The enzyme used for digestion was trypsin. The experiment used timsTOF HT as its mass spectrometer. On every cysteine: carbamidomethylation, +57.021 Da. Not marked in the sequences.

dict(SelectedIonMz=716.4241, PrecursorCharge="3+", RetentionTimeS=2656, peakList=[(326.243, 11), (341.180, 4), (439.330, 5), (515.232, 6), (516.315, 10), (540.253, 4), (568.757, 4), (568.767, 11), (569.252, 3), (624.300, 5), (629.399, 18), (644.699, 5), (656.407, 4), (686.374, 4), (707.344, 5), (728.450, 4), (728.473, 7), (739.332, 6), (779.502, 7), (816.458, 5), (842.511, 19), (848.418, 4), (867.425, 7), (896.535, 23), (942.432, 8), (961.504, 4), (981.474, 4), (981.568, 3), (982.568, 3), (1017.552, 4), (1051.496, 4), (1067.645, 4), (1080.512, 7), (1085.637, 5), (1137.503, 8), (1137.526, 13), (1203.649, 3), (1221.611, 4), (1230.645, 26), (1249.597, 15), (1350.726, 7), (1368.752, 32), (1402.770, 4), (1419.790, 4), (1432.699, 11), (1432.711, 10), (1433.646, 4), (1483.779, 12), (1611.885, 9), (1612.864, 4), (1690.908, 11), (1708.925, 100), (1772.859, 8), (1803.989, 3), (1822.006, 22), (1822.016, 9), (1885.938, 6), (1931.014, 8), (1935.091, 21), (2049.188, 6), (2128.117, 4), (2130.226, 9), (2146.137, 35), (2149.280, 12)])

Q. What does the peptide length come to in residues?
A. Residues: 19.

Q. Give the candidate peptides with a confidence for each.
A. VLLIPKDPADDKNVIVELR
Assignment confidence: 99%

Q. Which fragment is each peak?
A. b(3) 326.243 | internal-PKD 341.180 | b(4) 439.330 | y(4) 516.315 | internal-PKDPAD 624.300 | y(5) 629.399 | y(6) 728.473 | b(7) 779.502 | y(7) 842.511 | y(9) 1085.637 | y(12)-H2O 1350.726 | y(12) 1368.752 | b(13)-NH3 1402.770 | b(13) 1419.790 | y(13) 1483.779 | y(14) 1611.885 | y(15)-H2O 1690.908 | y(15) 1708.925 | y(16)-H2O 1803.989 | y(16) 1822.006 | y(17) 1935.091